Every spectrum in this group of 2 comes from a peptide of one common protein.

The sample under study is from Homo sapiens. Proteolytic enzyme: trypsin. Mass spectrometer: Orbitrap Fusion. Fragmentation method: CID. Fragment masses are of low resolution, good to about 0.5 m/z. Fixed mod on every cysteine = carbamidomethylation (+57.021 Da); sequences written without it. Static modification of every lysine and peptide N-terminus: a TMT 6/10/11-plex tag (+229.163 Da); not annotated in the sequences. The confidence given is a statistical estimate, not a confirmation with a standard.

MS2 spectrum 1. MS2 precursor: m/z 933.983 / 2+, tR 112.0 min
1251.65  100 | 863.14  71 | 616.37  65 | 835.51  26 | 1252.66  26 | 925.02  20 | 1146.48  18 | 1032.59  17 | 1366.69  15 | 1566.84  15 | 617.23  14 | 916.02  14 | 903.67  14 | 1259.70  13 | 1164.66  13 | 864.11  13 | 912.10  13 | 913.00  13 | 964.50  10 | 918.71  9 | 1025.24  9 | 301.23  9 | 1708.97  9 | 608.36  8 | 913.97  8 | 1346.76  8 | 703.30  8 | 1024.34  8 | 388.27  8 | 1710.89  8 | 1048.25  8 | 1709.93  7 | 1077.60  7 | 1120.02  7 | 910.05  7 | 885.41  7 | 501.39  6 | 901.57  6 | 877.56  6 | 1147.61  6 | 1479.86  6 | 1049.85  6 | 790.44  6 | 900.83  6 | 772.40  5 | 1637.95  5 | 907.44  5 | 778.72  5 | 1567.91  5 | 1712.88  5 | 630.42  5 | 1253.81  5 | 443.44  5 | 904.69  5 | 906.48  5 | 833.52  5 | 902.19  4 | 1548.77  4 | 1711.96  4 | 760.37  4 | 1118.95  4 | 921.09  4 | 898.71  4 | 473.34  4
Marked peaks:
b1 301.23
b2 388.27
a3 473.34
b3 501.39
y6 608.36
b4 616.37
b4 isotope 617.23
b5 703.30
b6-H2O 772.40
b6 790.44
y8 835.51
b7-H2O 885.41
b7 903.67
b7 isotope 904.69
precursor-H2O 2+ 925.02
y9 964.50
b8 1032.59
y10 1077.60
y11 1164.66
y12 1251.65
y12 isotope 1252.66
b10 1259.70
b11 1346.76
y13 1366.69
y14 1479.86
y15-H2O 1548.77
y15 1566.84
y15 isotope 1567.91
Proposed peptides:
* ASIDSSLENLSTASSR - very strong, 99%

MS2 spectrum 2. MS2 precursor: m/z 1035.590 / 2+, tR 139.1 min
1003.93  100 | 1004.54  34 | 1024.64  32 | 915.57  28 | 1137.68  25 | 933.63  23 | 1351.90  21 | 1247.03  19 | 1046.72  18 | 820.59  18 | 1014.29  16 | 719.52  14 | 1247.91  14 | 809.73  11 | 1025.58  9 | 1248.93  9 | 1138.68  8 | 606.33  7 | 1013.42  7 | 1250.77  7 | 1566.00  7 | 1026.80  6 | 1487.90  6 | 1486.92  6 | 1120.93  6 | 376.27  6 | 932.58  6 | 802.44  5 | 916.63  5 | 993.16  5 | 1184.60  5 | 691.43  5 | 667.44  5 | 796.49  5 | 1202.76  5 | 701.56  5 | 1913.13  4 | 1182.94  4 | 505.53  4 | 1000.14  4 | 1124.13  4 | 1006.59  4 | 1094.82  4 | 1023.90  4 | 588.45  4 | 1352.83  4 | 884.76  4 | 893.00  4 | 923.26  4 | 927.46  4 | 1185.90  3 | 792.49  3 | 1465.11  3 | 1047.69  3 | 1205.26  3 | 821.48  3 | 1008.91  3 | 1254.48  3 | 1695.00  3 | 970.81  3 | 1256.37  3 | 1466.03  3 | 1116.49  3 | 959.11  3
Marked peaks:
y1 376.27
b3-H2O 588.45
b3 606.33
y3 667.44
a4 691.43
b4-H2O 701.56
b4 719.52
a5 792.49
y4 796.49
b5-H2O 802.44
b5 820.59
b5 isotope 821.48
b6-H2O 915.57
y5 927.46
b6 933.63
y6-H2O 1006.59
y6 1024.64
y6 isotope 1025.58
b7 1046.72
b7 isotope 1047.69
y7 1137.68
y7 isotope 1138.68
y8 1250.77
y9 1351.90
y9 isotope 1352.83
y11 1566.00
b12 1695.00
Proposed peptides:
* FQTITILPMEQYK - very strong, 99%

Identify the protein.
Ras GTPase-activating protein nGAP (RASAL2, Q9UJF2).

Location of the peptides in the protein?
FQTITILPMEQYK (290-302), ASIDSSLENLSTASSR (798-813).

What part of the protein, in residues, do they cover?
The coverage comes to 29 of 1139 residues, or 3%.